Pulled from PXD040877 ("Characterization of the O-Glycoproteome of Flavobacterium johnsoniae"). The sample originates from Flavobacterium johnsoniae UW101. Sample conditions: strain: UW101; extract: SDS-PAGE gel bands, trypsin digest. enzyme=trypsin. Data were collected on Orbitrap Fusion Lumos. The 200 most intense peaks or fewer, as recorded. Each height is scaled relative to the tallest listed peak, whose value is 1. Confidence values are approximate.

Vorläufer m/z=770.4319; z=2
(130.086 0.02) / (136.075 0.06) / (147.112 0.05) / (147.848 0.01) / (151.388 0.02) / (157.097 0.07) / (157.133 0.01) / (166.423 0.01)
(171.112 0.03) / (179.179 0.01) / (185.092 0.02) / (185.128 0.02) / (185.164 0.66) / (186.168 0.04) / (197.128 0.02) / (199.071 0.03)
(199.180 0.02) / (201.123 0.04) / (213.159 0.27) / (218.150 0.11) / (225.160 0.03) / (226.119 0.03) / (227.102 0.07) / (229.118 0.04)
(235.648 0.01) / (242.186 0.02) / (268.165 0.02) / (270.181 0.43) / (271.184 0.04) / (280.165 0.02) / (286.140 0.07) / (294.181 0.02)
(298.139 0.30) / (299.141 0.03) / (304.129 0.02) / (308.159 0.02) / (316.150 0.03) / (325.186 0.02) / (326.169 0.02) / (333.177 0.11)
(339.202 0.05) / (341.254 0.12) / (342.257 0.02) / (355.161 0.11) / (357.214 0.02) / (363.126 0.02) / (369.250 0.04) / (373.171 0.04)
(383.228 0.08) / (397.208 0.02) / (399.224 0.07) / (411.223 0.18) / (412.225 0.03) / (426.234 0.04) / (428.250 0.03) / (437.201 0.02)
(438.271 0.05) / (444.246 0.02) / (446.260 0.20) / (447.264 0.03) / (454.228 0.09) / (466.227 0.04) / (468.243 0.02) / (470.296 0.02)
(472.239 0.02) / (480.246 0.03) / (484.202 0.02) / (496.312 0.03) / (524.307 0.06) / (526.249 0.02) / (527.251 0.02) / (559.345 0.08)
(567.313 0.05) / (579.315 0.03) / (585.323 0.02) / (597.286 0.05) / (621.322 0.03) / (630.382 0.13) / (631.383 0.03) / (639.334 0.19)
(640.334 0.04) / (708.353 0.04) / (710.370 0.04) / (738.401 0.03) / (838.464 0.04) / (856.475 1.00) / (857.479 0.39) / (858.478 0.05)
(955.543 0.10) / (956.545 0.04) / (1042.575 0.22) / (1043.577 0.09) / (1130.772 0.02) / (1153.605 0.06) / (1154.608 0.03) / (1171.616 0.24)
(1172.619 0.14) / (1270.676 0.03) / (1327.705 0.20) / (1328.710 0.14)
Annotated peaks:
| m/z | ion |
|---|---|
| 130.086 | y1-NH3 |
| 147.112 | y1 |
| 157.097 | GV internal |
| 157.133 | AI-CO internal |
| 171.112 | IG internal |
| 185.128 | AI internal |
| 185.164 | a2 |
| 186.168 | a2 M+1 |
| 197.128 | VP internal |
| 201.123 | y2-NH3 |
| 213.159 | b2 |
| 218.150 | y2 |
| 227.102 | PE internal |
| 229.118 | VE internal |
| 242.186 | a3 |
| 270.181 | b3 |
| 271.184 | b3 M+1 |
| 286.140 | GVE internal |
| 298.139 | PEA internal |
| 299.141 | PEA internal M+1 |
| 308.159 | VPE-H2O internal |
| 316.150 | y3-NH3 |
| 326.169 | VPE internal |
| 333.177 | y3 |
| 341.254 | a4 |
| 342.257 | a4 M+1 |
| 369.250 | b4 |
| 373.171 | GVES internal |
| 397.208 | VPEA internal |
| 399.224 | IGVE internal |
| 411.223 | PEAI internal |
| 412.225 | PEAI internal M+1 |
| 428.250 | y4-H2O |
| 446.260 | y4 |
| 447.264 | y4 M+1 |
| 524.307 | PEAIL internal |
| 559.345 | y5 |
| 567.313 | b6-H2O |
| 585.323 | b6 |
| 630.382 | y6 |
| 631.383 | y6 M+1 |
| 639.334 | PEAILD internal |
| 640.334 | PEAILD internal M+1 |
| 838.464 | y8-H2O |
| 856.475 | y8 |
| 857.479 | y8 M+1 |
| 858.478 | y8 M+2 |
| 955.543 | y9 |
| 956.545 | y9 M+1 |
| 1042.575 | y10 |
| 1043.577 | y10 M+1 |
| 1153.605 | y11-H2O |
| 1154.608 | y11-H2O M+1 |
| 1171.616 | y11 |
| 1172.619 | y11 M+1 |
| 1270.676 | y12 |
| 1327.705 | y13 |
| 1328.710 | y13 M+1 |
Best match: VIGVESVPEAILDAK 0.99
Modified residues: none | Theoretical neutral mass: 1538.8556 Da | Precursor mass error: -4.1 ppm | Share of listed intensity explained: 83% | Species: Flavobacterium johnsoniae | Neutral mass: 1538.849 Da | Residues whose order the peaks leave open: V1-I2, P8-E9